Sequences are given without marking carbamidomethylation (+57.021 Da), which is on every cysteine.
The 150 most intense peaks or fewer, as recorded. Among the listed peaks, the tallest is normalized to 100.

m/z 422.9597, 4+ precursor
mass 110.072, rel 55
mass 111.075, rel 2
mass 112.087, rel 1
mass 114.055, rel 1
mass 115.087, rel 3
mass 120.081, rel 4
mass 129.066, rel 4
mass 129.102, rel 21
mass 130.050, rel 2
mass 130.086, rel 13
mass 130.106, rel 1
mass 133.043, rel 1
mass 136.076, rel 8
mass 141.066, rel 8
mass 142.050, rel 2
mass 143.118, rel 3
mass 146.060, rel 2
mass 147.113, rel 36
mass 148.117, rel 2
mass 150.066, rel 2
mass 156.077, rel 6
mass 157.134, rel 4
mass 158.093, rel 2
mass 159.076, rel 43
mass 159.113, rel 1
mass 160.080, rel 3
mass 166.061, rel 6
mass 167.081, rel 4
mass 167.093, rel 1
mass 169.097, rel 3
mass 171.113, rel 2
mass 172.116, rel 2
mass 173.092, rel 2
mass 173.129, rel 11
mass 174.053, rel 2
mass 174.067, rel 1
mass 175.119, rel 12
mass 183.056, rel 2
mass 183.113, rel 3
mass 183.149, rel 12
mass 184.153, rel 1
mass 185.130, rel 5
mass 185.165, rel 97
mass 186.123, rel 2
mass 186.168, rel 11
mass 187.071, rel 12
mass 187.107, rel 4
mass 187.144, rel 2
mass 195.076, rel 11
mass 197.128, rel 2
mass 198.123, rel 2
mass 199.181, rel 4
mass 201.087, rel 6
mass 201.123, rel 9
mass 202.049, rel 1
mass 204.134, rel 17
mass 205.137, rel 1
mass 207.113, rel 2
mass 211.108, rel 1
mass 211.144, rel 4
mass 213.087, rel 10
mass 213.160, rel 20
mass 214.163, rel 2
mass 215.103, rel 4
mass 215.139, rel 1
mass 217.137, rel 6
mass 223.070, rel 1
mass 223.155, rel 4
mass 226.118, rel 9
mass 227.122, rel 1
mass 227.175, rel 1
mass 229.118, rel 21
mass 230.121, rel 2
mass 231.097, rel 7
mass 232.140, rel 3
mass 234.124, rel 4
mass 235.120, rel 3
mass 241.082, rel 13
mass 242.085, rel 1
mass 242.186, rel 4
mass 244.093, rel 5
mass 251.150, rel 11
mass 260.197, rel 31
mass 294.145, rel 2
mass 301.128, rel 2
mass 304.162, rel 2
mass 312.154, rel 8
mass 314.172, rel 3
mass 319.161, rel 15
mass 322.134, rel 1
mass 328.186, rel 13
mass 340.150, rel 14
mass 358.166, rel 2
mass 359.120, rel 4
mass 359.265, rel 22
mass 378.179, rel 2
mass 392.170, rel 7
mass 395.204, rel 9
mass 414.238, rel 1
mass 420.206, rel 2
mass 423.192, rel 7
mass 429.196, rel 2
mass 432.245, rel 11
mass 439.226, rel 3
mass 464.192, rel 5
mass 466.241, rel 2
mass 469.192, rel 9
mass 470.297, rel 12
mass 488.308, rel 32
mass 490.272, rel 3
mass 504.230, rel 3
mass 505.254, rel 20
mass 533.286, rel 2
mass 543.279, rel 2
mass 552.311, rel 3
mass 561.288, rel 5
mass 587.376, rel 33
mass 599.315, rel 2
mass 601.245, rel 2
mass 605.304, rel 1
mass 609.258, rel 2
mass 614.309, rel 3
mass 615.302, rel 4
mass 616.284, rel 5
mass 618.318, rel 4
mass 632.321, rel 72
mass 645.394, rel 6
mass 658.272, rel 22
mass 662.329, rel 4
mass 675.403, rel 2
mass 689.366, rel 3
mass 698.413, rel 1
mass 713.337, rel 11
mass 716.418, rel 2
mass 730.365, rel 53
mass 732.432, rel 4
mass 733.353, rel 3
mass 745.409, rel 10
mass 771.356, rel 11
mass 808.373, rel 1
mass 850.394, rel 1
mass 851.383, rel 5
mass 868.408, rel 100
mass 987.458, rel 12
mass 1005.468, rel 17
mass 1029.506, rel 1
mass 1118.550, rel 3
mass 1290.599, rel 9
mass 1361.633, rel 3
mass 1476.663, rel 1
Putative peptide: LVDAGDIHPIGHCER (0.99)
Modifications: only the fixed ones
Chemical formula: C71H113N23O23S
Theoretical neutral mass: 1687.8100 Da
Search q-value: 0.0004
Precursor neutral mass: 1687.810 Da
Fragment ions:
ion	m/z
imm. H	110.072
imm. H iso1	111.075
imm. R-NH3	112.087
imm. C(cam)	133.043
y1-NH3	158.093
y1	175.119
a2	185.165
a2 iso1	186.168
y4³⁺	201.087
b2	213.160
b2 iso1	214.163
int DAG	244.093
y4²⁺	301.128
y2	304.162
b3	328.186
int DAGD	359.120
y3	464.192
y4	601.245
y5	658.272
y6	771.356
y7-H2O	850.394
y7-NH3	851.383
y7	868.408
y8-H2O	987.458
y8	1005.468
y9	1118.550
y11	1290.599
y12	1361.633
y13	1476.663

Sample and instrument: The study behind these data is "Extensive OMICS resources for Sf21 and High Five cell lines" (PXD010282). Species listed for the study: Spodoptera frugiperda and Trichoplusia ni. enzyme=trypsin. Fragments with a clear isotope pattern were recalculated as singly charged ions.